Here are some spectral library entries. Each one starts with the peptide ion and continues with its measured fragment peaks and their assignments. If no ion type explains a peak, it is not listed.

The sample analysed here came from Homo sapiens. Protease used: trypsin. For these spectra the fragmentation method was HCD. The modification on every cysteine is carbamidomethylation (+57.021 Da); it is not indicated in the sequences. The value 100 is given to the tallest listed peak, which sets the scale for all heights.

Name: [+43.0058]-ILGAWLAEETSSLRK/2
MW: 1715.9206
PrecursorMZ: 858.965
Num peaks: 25
129.102 50 a1
130.086 17 y1-NH3
143.118 18 LG-CO internal
147.113 23 y1
157.097 30 b1
159.091 32 imm. W
171.113 20 LG internal
173.129 16 SL-CO internal
201.123 24 SL internal
242.150 19 LGA internal
270.181 29 b2
327.202 91 b3
398.239 71 b4
428.227 16 LGAW internal
584.319 24 b5
691.411 19 y6
724.378 13 y13++
780.920 22 y14++
781.423 32 y14++ M+1
820.452 27 y7
949.496 40 y8
1020.531 100 y9
1133.619 63 y10
1319.696 40 y11
1447.753 21 y13
Probability: 0.99

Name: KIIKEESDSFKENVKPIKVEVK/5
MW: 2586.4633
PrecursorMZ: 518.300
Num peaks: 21
120.081 6 imm. F
129.102 100 y1-H2O
130.086 13 y1-NH3
147.113 14 y1
225.160 5 b2-NH3
242.186 7 b2
246.181 19 y2
339.239 5 KPI internal
357.213 6 y3-H2O
375.224 6 y3
406.765 10 y7++
474.291 11 y4
548.996 6 y14+++
567.350 6 PIKVE internal
602.386 10 y5
641.890 4 y11++
666.421 5 PIKVEV internal
745.076 6 y19+++
812.524 26 y7
824.435 4 b14++
940.627 4 y8
Probability: 0.99